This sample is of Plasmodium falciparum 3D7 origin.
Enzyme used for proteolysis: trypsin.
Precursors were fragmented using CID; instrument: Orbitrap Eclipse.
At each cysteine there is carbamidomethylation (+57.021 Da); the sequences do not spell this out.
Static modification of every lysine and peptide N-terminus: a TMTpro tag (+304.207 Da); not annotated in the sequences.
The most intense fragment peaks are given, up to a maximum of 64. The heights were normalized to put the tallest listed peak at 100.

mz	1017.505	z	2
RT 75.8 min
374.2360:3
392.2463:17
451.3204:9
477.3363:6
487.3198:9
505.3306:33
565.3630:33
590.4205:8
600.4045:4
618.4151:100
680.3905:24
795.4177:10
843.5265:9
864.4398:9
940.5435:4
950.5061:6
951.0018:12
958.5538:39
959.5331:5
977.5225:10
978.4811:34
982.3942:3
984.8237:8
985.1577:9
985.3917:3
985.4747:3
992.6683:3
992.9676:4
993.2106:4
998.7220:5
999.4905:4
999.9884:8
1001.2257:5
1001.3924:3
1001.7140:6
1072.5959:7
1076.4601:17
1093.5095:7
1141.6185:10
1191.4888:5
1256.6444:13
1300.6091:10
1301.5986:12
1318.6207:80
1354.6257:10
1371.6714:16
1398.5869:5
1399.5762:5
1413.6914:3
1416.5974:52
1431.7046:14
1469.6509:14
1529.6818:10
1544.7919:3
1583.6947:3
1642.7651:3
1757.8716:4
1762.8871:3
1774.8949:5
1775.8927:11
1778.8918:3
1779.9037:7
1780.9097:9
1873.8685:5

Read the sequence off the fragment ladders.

Precursor at m/z 1017.505 and 2+, hence neutral mass 2032.995 Da.

y ladder (C-terminus first), start = water + proton (19.018):
y1 451.3204: +432.3026 = K(+304.21)
y2 565.3630: +114.0426 = N
y3 680.3905: +115.0275 = D
y4 795.4177: +115.0272 = D
y ion 1076.4601: +281.0424 = residues left unassigned
y ion 1191.4888: +115.0287 = D
y ion 1416.5974: +225.1086 = a gap (could be P + Q, in either order)
y ion 1529.6818: +113.0844 = L/I
y ion 1642.7651: +113.0833 = L/I
Step from the final y ion to the whole peptide (MH+): 391.24 = S with the terminal +304.21

b ladder, starting at 1.007 for a proton, read from the N-terminus:
b1 392.2463: +391.2390 = S with the terminal +304.21
b2 505.3306: +113.0843 = L/I
b3 618.4151: +113.0845 = L/I
b5 843.5265: +225.1114 = a gap (could be P + Q, in either order)
b6 958.5538: +115.0273 = D
b7 1072.5959: +114.0421 = N
b ion 1354.6257: +282.0298 = residues left unassigned
b ion 1469.6509: +115.0252 = D
b ion 1583.6947: +114.0438 = N
Taking water and the last b ion from MH+ leaves 432.30 = K(+304.21)

From b 1072.5959, y 795.4177 and the neutral mass: 167.00 = S(+79.97)

So far the sequence reads SLL[225.1114 Da]DNS[+79.9663]DDNK, with masses in place of the unread parts. Any L could be I.

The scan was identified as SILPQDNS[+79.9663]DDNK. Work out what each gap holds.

- PQ: calculated 225.111, observed 225.1114
Peptide mass: 2032.996 Da (calculated).

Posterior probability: 99%
Explained peaks: 618.4151 is b3; 1318.6207 is y9-H3PO4; 1416.5974 is y9; 958.5538 is b6; 978.4811 is y6-H3PO4; 565.3630 is y2; 505.3306 is b2; 680.3905 is y3; 392.2463 is b1; 1076.4601 is y6; 1371.6714 is b10-H3PO4; 1469.6509 is b10; 1431.7046 is y10-H3PO4; 1256.6444 is b9-H3PO4; 1354.6257 is b9; 795.4177 is y4; 1529.6818 is y10; 1141.6185 is b8-H3PO4; 487.3198 is b2-H2O; 451.3204 is y1; 843.5265 is b5; 864.4398 is y5-H3PO4; 590.4205 is a3; 1072.5959 is b7; 1093.5095 is y7-H3PO4; 477.3363 is a2; 1191.4888 is y7; 1399.5762 is y9-NH3; 1398.5869 is y9-H2O; 940.5435 is b6-H2O; 600.4045 is b3-H2O; 1642.7651 is y11; 1544.7919 is y11-H3PO4; 1583.6947 is b11